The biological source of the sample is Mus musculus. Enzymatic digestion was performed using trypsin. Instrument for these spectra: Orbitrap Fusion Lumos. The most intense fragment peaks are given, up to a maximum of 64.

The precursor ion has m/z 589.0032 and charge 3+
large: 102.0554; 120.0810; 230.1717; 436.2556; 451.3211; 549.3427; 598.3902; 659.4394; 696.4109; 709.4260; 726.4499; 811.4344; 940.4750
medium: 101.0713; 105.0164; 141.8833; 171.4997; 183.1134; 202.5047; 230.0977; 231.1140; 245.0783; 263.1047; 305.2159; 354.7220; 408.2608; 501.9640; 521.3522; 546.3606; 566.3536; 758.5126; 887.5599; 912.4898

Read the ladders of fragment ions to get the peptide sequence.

Precursor at m/z 589.0032 and 3+, hence neutral mass 1763.988 Da.

y-ion ladder, read starting at the C-terminus, from H2O plus a proton (19.018):
y1 451.3211: +432.3033 = K(+304.21)
y2 598.3902: +147.0691 = F
y3 726.4499: +128.0597 = Q
Intact peptide (MH+) less the final y ion: 1038.55 = an open gap

b ions in order from the N-terminus, measured from a proton (1.007):
b1 436.2556: +435.2483 = M with the terminal +304.21
b2 549.3427: +113.0871 = L/I
b3 696.4109: +147.0682 = F
b4 811.4344: +115.0235 = D
b5 940.4750: +129.0406 = E

Given the precursor mass, the b ion at 940.4750 and the y ion at 726.4499 break bonds that are 99.08 apart: V

The peptide assignment is (+304.21)-MLFDEVQFK(+304.21), for which the calculated mass is 1763.978 Da. The mass differences alone cannot distinguish L from I.

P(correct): 99%
Labelled peaks:
451.3211  y1
598.3902  y2
726.4499  y3
436.2556  b1
549.3427  b2
696.4109  b3
811.4344  b4
940.4750  b5
709.4260  y3-17
408.2608  a1
521.3522  a2
912.4898  a5
245.0783  internal DE
263.1047  internal FD
101.0713  Q immonium
102.0554  E immonium
120.0810  F immonium
305.2159  tag ion